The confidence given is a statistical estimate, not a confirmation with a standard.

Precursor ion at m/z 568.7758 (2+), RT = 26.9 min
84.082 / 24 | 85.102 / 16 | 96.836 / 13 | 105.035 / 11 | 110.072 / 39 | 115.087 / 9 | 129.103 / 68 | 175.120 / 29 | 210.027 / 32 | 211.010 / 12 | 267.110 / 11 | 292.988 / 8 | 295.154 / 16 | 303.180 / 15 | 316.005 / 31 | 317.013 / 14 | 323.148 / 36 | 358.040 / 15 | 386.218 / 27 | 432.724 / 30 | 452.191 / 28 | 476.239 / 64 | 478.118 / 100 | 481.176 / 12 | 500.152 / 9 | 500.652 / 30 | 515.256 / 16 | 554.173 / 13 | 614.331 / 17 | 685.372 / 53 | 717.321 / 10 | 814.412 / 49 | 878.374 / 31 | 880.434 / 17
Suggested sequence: GGAHEAVEGPGR
P(correct): 99%
Formula: C46H73N17O17
Monoisotopic mass: 1135.5370 Da
Mass error: +0.0 ppm
Cleavages seen: 7 of 11
Peak assignments: y1 at 175.120, y4 at 386.218, y5 at 515.256, y6 at 614.331, y7 at 685.372, y8 at 814.412, y9(2+) at 476.239, b4 at 323.148, b5 at 452.191, a4 at 295.154, imm. H at 110.072

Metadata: enzyme=trypsin. Instrument for these spectra: Q Exactive.